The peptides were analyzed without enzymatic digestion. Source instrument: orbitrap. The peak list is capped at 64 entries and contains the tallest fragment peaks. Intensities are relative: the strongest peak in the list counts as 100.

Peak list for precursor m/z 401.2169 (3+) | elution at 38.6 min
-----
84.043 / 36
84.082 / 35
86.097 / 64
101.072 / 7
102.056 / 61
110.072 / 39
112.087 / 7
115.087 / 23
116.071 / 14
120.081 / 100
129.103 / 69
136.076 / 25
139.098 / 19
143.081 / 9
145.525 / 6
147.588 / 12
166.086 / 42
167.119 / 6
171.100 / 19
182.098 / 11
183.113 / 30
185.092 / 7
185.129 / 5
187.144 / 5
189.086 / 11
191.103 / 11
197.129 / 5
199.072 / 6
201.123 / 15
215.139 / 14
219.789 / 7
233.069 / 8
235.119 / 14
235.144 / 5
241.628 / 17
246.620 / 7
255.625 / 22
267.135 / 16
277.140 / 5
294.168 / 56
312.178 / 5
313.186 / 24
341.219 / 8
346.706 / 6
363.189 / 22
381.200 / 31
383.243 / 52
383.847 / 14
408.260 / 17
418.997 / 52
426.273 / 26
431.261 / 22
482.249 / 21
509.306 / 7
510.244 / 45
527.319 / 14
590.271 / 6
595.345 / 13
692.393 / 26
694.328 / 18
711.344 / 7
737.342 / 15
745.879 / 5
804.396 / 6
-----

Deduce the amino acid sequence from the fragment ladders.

In neutral form, the 3+ precursor at m/z 401.2169 has a mass of 1200.629 Da.

y-ion ladder, read starting at the C-terminus, from H2O plus a proton (19.018):
y1 166.086: +147.068 = F
y2 267.135: +101.049 = T
y(n) 595.345: +328.210 = a gap (residues unknown)
y(n) 692.393: +97.048 = P
MH+ minus the last y ion: 509.24 = a gap (residues unknown)

b series | from N-terminus | start H+ (1.007):
b2 294.168: +293.161 = a gap that fits H + R (order open)
b3 381.200: +87.032 = S
b4 510.244: +129.044 = E
b6 694.328: +184.084 = a gap that fits P + S (order open)

Across the two ladders, b 694.328 to the complement of y 595.345: 87.03 = S
Across the two ladders, b 694.328 to the complement of y 267.135: 241.18 = a gap that fits K + L/I (order open)

Partial sequence: [293.161 Da]SEPS[241.18 Da]TF.

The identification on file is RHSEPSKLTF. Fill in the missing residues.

The gap of 293.161 is RH, calculated 293.160.
The gap of 241.18 is KL, calculated 241.179.
The peptide's calculated mass is 1200.625 Da.

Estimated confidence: 0.99
Peak annotations:
immonium E-H2O 84.043
immonium K-NH3 84.082
immonium L/I 86.097
immonium E 102.056
immonium H 110.072
immonium R-NH3 112.087
immonium F 120.081
b2^2 147.588
y1 166.086
b3-H2O^2 182.098
internal PS 185.092
internal LT-CO 187.144
b3^2 191.103
internal LT-H2O 197.129
internal LT 215.139
b4-H2O^2 246.620
b4^2 255.625
y2 267.135
b2-NH3 277.140
b2 294.168
internal PSK 313.186
y6^2 346.706
b3-H2O 363.189
b3 381.200
internal PSKL 426.273
a4 482.249
b4 510.244
internal PSKLT 527.319
b5-NH3 590.271
y5 595.345
y6 692.393
b6 694.328